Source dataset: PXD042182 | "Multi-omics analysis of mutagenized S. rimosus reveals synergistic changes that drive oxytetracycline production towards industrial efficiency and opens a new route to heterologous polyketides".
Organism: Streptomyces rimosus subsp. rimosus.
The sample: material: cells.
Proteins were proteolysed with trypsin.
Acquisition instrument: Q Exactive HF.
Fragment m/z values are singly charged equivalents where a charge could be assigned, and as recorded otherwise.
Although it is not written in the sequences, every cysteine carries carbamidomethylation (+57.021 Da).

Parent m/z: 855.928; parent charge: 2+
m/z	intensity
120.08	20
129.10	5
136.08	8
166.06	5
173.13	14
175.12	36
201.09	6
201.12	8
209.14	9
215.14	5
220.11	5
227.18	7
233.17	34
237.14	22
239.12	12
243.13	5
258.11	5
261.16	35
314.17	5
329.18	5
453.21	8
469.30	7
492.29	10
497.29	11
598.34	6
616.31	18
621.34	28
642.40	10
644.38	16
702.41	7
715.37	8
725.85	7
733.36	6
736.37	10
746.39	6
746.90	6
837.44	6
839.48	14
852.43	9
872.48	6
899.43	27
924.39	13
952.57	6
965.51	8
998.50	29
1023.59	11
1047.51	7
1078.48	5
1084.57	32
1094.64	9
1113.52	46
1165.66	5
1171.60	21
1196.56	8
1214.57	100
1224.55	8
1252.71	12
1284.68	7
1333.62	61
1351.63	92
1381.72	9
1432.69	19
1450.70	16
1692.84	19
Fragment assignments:
* 175.12 = y1+ +R
* 492.29 = y4+ +FAV
* 621.34 = y5+ +E
* 736.37 = y6+ +D
* 899.43 = y7+ +Y
* 998.50 = y8+ +V
* 1113.52 = y9+ +D
* 1214.57 = y10+ +T
* 1351.63 = y11+ +H
* 1450.70 = y12+ +V
* 725.85 = y12++
* 261.16 = b2+ +FI
* 497.29 = b4+ +VH
* 598.34 = b5+ +T
* 1196.56 = y10-H2O+
* 1333.62 = y11-H2O+
* 1432.69 = y12-H2O+
* 233.17 = a2+
* 469.30 = a4+
* 209.14 = internal VH-CO
* 237.14 = internal VH
* 239.12 = internal HT
* 453.21 = internal VHTD
* 120.08 = imm. F
* 136.08 = imm. Y
ID: FIVHTDVYDEFAVR [firm]
Modified residues: none
Matched intensity: 65%
Bonds covered: 10 of 13
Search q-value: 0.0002
Species: Streptomyces rimosus